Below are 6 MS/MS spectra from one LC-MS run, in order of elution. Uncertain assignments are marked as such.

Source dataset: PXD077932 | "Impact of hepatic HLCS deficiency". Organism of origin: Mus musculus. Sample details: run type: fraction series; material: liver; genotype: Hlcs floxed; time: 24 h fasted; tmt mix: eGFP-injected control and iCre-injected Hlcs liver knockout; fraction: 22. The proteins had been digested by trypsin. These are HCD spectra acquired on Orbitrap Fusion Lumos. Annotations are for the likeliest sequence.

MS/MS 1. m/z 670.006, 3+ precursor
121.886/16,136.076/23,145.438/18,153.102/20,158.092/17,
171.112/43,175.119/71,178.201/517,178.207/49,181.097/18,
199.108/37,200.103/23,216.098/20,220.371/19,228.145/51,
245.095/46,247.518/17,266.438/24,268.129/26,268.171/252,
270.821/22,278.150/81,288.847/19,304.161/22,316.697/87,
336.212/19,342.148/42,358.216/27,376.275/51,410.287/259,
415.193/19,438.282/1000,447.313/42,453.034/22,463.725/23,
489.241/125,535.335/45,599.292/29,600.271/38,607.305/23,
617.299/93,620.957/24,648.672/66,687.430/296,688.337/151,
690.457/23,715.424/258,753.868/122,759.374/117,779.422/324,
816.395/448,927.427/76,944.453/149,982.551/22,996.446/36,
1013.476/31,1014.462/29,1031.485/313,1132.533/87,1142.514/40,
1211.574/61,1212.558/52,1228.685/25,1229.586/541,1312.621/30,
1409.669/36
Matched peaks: 175.119 = y1+ | 304.161 = y2+ | 489.241 = y4+ | 617.299 = y5+ | 688.337 = y6+ | 759.374 = y7+ | 816.395 = y8+ | 944.453 = y9+ | 1031.485 = y10+ | 1132.533 = y11+ | 1229.586 = y12+ | 228.145 = b2+ | 438.282 = b4+ | 535.335 = b5+ | 268.171 = b5++ | 316.697 = b6++ | 779.422 = b7+ | 158.092 = y1-NH3+ | 415.193 = y3-NH3+ | 599.292 = y5-H2O+ | 600.271 = y5-NH3+ | 927.427 = y9-NH3+ | 463.725 = y9-H2O++ | 1013.476 = y10-H2O+ | 1014.462 = y10-NH3+ | 1211.574 = y12-H2O+ | 1212.558 = y12-NH3+ | 1312.621 = y13-CH4SO+ | 1409.669 = y14-CH4SO+ | 715.424 = b7-CH4SO+ | 410.287 = a4+ | 648.672 = precursor-CH4SO+++ | 171.112 = int(PT-CO) | 181.097 = int(PT-H2O) | 199.108 = int(PT) | 200.103 = int(AQ) | 216.098 = int(SQ) | 245.095 = int(PM(+15.99)) | 342.148 = int(PPM(+15.99))
Top hit: RAPLPPM(+15.99)PTSQGAAQGQER
Match confidence: confident
Modified residues: oxidation on M7 | Backbone bonds with an ion: 15 of 18 | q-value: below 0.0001 | Taxon: Mus musculus

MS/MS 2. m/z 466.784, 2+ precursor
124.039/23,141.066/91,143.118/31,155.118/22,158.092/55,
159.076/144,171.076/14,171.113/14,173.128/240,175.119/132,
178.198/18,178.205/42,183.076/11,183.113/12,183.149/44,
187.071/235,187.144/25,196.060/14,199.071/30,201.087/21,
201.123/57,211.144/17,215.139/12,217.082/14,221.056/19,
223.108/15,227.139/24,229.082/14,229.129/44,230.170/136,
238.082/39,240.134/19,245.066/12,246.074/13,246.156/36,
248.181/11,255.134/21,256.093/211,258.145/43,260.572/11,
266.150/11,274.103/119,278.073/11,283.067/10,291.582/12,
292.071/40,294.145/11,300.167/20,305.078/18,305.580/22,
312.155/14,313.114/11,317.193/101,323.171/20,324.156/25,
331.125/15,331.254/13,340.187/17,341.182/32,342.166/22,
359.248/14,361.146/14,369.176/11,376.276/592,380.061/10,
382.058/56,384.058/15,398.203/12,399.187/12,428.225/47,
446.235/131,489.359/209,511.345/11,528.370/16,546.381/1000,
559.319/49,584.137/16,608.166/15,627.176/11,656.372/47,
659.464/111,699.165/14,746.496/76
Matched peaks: 376.276 = y1+ | 489.359 = y2+ | 546.381 = y3+ | 659.464 = y4+ | 746.496 = y5+ | 187.071 = b2+ | 274.103 = b3+ | 359.248 = y1-NH3+ | 528.370 = y3-H2O+ | 256.093 = b3-H2O+ | 369.176 = b4-H2O+ | 159.076 = a2+ | 143.118 = int(LG-CO) | 171.113 = int(LG) | 173.128 = int(SL-CO) | 183.113 = int(SL-H2O) | 199.071 = int(ES-H2O) | 201.123 = int(SL) | 217.082 = int(ES) | 240.134 = int(SLG-H2O) | 258.145 = int(SLG) | 230.170 = tag ion
Top hit: GESLGIK(+229.16)
Match confidence: confident
Modified residues: a TMT 6/10/11-plex tag on K7 | Backbone bonds with an ion: 5 of 6 | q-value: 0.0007 | Taxon: Mus musculus

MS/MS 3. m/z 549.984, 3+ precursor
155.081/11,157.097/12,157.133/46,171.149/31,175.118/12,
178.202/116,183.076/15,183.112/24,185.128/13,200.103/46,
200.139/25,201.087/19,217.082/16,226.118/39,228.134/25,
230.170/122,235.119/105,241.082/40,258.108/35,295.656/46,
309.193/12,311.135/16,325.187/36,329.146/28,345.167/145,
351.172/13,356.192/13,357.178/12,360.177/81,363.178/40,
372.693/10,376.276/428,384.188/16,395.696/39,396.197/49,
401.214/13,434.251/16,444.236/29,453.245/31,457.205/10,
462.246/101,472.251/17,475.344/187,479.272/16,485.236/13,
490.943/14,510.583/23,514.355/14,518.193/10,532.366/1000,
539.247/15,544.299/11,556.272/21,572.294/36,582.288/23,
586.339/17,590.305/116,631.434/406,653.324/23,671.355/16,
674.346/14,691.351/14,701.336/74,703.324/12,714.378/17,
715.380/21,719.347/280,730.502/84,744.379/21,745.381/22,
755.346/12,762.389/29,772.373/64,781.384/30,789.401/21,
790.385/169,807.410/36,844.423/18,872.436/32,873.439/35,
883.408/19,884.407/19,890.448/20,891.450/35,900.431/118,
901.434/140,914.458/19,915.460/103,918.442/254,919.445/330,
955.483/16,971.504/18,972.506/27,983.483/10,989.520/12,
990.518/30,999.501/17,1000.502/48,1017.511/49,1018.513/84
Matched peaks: 376.276 = y1+ | 475.344 = y2+ | 532.366 = y3+ | 631.434 = y4+ | 730.502 = y5+ | 235.119 = b2+ | 363.178 = b3+ | 462.246 = b4+ | 590.305 = b5+ | 295.656 = b5++ | 719.347 = b6+ | 360.177 = b6++ | 790.385 = b7+ | 395.696 = b7++ | 918.442 = b8+ | 1017.511 = b9+ | 514.355 = y3-H2O+ | 345.167 = b3-H2O+ | 444.236 = b4-H2O+ | 572.294 = b5-H2O+ | 701.336 = b6-H2O+ | 351.172 = b6-H2O++ | 772.373 = b7-H2O+ | 900.431 = b8-H2O+ | 999.501 = b9-H2O+ | 434.251 = a4+ | 691.351 = a6+ | 762.389 = a7+ | 890.448 = a8+ | 989.520 = a9+ | 157.097 = int(VG) | 183.076 = int(EA-H2O) | 200.103 = int(AQ) | 200.139 = int(QV-CO) | 201.087 = int(EA) | 226.118 = int(PQ) | 228.134 = int(QV) | 258.108 = int(QE) | 311.135 = int(QEA-H2O) | 325.187 = int(PQV) | 329.146 = int(QEA) | 356.192 = int(QVQ) | 357.178 = int(VQE) | 453.245 = int(PQVQ) | 457.205 = int(QEAQ) | 485.236 = int(QVQE) | 582.288 = int(PQVQE) | 653.324 = int(PQVQEA) | 230.170 = tag ion
Top hit: HPQVQEAQVVGVK(+229.16)
Match confidence: confident
Modified residues: a TMT 6/10/11-plex tag on K13 | Backbone bonds with an ion: 11 of 12 | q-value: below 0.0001 | Taxon: Mus musculus

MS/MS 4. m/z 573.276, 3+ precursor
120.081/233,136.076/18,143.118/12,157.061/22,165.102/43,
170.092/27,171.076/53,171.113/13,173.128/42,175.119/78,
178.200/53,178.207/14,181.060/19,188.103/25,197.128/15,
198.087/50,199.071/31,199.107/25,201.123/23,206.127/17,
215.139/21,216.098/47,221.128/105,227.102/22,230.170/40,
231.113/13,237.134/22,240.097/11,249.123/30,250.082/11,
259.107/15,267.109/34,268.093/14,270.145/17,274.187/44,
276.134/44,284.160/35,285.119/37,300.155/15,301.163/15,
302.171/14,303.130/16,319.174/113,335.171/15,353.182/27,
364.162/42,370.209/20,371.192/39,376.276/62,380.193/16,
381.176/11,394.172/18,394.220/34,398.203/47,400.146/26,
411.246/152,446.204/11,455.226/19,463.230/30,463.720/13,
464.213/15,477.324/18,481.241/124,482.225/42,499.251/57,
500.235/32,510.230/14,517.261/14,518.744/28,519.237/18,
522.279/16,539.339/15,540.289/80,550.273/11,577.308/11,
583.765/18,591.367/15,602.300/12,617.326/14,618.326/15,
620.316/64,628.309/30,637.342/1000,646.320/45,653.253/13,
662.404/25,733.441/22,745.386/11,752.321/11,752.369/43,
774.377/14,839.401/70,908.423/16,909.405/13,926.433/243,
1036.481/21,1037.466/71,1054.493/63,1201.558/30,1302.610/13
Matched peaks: 175.119 = y1+ | 274.187 = y2+ | 411.246 = y3+ | 206.127 = y3++ | 540.289 = y4+ | 637.342 = y5+ | 319.174 = y5++ | 752.369 = y6+ | 839.401 = y7+ | 926.433 = y8+ | 463.720 = y8++ | 1054.493 = y9+ | 1201.558 = y10+ | 1302.610 = y11+ | 216.098 = b2+ | 303.130 = b3+ | 517.261 = b5+ | 394.220 = y3-NH3+ | 522.279 = y4-H2O+ | 620.316 = y5-NH3+ | 908.423 = y8-H2O+ | 909.405 = y8-NH3+ | 1036.481 = y9-H2O+ | 1037.466 = y9-NH3+ | 518.744 = y9-H2O++ | 519.237 = y9-NH3++ | 198.087 = b2-H2O+ | 199.071 = b2-NH3+ | 285.119 = b3-H2O+ | 398.203 = b4-H2O+ | 499.251 = b5-H2O+ | 500.235 = b5-NH3+ | 646.320 = b6-H2O+ | 774.377 = b7-H2O+ | 188.103 = a2+ | 173.128 = int(SL-CO) | 197.128 = int(LT-H2O) | 199.107 = int(PE-CO) | 201.123 = int(SL) | 215.139 = int(LT) | 221.128 = int(TF-CO) | 227.102 = int(PE) | 231.113 = int(TF-H2O) | 237.134 = int(HV) | 249.123 = int(TF) | 267.109 = int(EH) | 276.134 = int(FQ) | 284.160 = int(SLT-H2O) | 302.171 = int(SLT) | 364.162 = int(PEH) | 463.230 = int(PEHV) | 464.213 = int(TFQS) | 120.081 = imm. F
Top hit: QSSLTFQSSDPEHVR
Match confidence: confident
Modified residues: none | Backbone bonds with an ion: 13 of 14 | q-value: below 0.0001 | Taxon: Mus musculus

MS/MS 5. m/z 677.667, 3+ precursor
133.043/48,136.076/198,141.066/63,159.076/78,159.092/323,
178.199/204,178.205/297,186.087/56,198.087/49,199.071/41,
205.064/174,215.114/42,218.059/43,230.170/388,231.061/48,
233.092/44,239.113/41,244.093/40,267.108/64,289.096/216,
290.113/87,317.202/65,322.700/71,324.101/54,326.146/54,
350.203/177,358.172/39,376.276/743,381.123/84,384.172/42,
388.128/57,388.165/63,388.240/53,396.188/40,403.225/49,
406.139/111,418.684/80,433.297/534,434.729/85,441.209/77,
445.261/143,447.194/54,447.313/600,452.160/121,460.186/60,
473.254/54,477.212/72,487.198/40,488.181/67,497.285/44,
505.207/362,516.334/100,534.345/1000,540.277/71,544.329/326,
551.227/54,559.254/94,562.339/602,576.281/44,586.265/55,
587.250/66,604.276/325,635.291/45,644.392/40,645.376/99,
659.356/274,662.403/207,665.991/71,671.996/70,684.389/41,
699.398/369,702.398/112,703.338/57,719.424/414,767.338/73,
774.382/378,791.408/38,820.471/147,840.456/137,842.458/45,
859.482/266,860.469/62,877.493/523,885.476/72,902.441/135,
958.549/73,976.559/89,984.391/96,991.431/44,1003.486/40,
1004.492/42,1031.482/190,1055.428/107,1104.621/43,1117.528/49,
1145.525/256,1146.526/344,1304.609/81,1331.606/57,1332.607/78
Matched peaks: 376.276 = y1+ | 433.297 = y2+ | 562.339 = y3+ | 699.398 = y4+ | 350.203 = y4++ | 885.476 = y5+ | 317.202 = b1+ | 388.240 = b2+ | 445.261 = b3+ | 544.329 = b4+ | 659.356 = b5+ | 774.382 = b6+ | 902.441 = b7+ | 1031.482 = b8+ | 1145.525 = b9+ | 1331.606 = b10+ | 434.729 = y5-NH3++ | 516.334 = a4+ | 1003.486 = a8+ | 1117.528 = a9+ | 159.092 = imm. W | 230.170 = tag ion | 1004.492 = a8+ M+1 | 1146.526 = b9+ M+1 | 1332.607 = b10+ M+1
Top hit: (+229.16)-SAGVDDQENWHEGK(+229.16) as its M+1 isotope
Match confidence: possible
Competing matches: (+229.16)-SAGVDDQEN(+0.98)WHEGK(+229.16) [possible]
Taxon: Mus musculus

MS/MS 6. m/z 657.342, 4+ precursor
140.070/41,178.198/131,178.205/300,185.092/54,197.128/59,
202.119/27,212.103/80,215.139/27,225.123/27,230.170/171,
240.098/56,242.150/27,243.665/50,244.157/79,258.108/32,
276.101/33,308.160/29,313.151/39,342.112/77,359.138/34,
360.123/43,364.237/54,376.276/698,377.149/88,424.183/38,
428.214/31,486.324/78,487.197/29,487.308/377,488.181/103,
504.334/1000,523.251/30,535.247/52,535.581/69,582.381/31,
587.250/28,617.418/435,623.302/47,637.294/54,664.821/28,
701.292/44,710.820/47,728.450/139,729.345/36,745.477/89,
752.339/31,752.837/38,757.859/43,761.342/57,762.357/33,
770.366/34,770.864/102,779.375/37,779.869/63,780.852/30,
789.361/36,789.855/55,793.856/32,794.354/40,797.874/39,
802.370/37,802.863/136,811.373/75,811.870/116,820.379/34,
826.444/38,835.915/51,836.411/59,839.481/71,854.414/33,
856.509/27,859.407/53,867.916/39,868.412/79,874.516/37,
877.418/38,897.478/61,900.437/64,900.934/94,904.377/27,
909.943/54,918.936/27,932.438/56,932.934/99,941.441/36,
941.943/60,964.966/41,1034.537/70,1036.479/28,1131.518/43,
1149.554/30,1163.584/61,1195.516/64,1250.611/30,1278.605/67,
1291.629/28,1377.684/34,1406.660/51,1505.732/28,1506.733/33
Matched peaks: 376.276 = y1+ | 504.334 = y2+ | 617.418 = y3+ | 745.477 = y4+ | 874.516 = y5+ | 377.149 = b3+ | 820.379 = b14++ | 941.441 = b16++ | 486.324 = y2-H2O+ | 487.308 = y2-NH3+ | 244.157 = y2-NH3++ | 728.450 = y4-NH3+ | 856.509 = y5-H2O+ | 212.103 = b2-H2O+ | 313.151 = b3-CH4SO+ | 359.138 = b3-H2O+ | 360.123 = b3-NH3+ | 487.197 = b4-H2O+ | 488.181 = b4-NH3+ | 587.250 = b5-NH3+ | 701.292 = b6-H2O+ | 1195.516 = b10-NH3+ | 710.820 = b12-NH3++ | 761.342 = b13-NH3++ | 811.373 = b14-H2O++ | 811.870 = b14-NH3++ | 867.916 = b15-H2O++ | 868.412 = b15-NH3++ | 932.438 = b16-H2O++ | 932.934 = b16-NH3++ | 202.119 = a2+ | 197.128 = int(TL-H2O) | 215.139 = int(TL) | 240.098 = int(EQ-H2O) | 242.150 = int(QL) | 258.108 = int(EQ) | 276.101 = int(M(+15.99)Q) | 428.214 = int(PQTT) | 230.170 = tag ion | 941.943 = b16++ M+1
Top hit: QTM(+15.99)QVDEHARPQTTLEQLQK(+229.16)
Match confidence: probable
Modified residues: oxidation on M3 and a TMT 6/10/11-plex tag on K20 | Backbone bonds with an ion: 7 of 19 | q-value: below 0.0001 | Taxon: Mus musculus